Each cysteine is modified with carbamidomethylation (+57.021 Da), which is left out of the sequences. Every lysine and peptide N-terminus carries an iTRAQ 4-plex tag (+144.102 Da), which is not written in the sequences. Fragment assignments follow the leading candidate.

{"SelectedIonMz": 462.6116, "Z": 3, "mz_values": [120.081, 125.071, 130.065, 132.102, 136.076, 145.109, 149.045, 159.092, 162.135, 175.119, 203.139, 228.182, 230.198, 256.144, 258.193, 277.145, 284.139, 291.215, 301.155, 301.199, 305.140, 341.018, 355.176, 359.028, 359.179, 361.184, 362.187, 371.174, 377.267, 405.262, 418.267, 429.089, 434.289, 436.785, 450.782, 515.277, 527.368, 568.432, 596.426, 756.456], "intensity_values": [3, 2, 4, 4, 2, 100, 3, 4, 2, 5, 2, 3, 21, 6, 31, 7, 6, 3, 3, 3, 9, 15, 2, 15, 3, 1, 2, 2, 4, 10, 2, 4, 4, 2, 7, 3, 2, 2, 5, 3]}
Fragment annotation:
132.102  y1
145.109  cleaved tag
159.092  immonium W
203.139  y2
277.145  a1
305.140  b1
450.782  b5++
515.277  b3
Candidate: CPLLKPWAL (0.75)
Measured neutral mass: 1384.813 Da

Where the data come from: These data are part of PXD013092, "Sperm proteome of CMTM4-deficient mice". The material is from Mus musculus. Conditions of this sample: material: sperm; itraq mix: Cmtm4 knockout and wild type. Protease used: trypsin. The mass spectrometer used for acquisition was Q Exactive.